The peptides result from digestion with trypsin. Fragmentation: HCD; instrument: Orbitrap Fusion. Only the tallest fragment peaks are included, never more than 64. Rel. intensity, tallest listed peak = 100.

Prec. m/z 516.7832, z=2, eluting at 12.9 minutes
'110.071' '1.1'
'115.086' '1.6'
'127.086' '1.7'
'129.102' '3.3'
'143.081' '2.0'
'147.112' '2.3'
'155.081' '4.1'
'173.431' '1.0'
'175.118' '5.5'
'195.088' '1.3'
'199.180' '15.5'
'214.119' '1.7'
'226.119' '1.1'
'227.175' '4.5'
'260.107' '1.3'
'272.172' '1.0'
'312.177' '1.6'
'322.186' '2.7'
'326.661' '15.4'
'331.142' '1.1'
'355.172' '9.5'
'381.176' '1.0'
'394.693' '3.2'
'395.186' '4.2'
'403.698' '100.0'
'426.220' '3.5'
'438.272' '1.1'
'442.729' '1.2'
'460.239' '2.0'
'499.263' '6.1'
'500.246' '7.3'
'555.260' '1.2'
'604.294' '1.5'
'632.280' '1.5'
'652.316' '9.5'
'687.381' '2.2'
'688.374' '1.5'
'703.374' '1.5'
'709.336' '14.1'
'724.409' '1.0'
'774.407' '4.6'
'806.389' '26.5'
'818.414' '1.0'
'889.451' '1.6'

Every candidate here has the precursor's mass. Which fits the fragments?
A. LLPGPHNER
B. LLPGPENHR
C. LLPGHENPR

B; LLPGPENHR. For the b and y ions, the match counts are 10 for A, 12 for B and 10 for C.

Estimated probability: 99%
Peaks accounted for: y1 175.118 | y2 312.177 | y3 426.220 | y4 555.260 | y5 652.316 | y5^2+ 326.661 | y6 709.336 | y6^2+ 355.172 | y7 806.389 | y7^2+ 403.698 | y8^2+ 460.239 | b2 227.175 | y7-18^2+ 394.693 | y7-17^2+ 395.186 | b7-18 703.374 | a2 199.180 | int. PG-28 127.086 | int. PG 155.081 | int. PGPE 381.176 | int. PGPENH 632.280 | imm(H) 110.071
Probable co-eluting peptide: AAAMANNLQK, 2+, precursor 516.27. Ions: b2 143.081 | y1 147.112 | b3 214.119 | y6 687.381 | y7 818.414 | y8 889.451